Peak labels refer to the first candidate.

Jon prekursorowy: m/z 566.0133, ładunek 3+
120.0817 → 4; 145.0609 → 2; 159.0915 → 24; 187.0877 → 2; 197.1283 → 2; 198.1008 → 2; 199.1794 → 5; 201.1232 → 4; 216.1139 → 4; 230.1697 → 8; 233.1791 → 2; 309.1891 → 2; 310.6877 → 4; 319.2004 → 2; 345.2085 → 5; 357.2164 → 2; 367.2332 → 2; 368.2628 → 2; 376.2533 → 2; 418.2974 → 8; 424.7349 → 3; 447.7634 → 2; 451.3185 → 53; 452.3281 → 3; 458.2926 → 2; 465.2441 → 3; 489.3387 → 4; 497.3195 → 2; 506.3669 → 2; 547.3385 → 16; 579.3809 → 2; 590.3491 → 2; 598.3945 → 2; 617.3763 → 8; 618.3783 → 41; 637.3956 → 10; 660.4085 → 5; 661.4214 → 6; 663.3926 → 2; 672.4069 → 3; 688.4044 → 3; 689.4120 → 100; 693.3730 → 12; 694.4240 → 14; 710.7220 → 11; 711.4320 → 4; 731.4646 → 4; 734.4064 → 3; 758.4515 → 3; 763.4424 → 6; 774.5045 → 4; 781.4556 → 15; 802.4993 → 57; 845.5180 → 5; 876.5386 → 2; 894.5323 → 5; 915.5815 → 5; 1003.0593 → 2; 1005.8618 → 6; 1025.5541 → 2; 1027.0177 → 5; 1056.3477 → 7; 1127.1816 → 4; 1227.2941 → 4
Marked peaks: 451.3185 = y1 +K(+304.21) | 637.3956 = y2 +W | 319.2004 = y2(2+) | 694.4240 = y3 +G | 781.4556 = y4 +S | 894.5323 = y5 +L | 447.7634 = y5(2+) | 418.2974 = b1 +(+304.21)-L | 547.3385 = b2 +E | 618.3783 = b3 +A | 689.4120 = b4 +A | 802.4993 = b5 +I | 915.5815 = b6 +L | 310.6877 = y2-NH3(2+) | 763.4424 = y4-H2O | 876.5386 = y5-H2O | 661.4214 = a4 | 774.5045 = a5 | 145.0609 = internal-SG | 201.1232 = internal-LS | 159.0915 = imm W
Peptide: (+304.21)-LEAAILSGWK(+304.21), probability 0.99
PTMs: a TMTpro tag on the N-terminus and a TMTpro tag on K10
Intensity explained: 70%
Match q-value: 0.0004
Observed mass: 1695.018 Da
Order not fixed by the main ion series: none

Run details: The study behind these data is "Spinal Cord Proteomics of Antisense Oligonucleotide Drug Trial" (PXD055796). Origin (species): Homo sapiens. Recorded for this sample: run type: fraction series; material: spinal cord tissue; extract: high-pH reversed-phase peptide fraction; fraction: 28. The protease used was trypsin. These are HCD spectra acquired on Orbitrap Astral.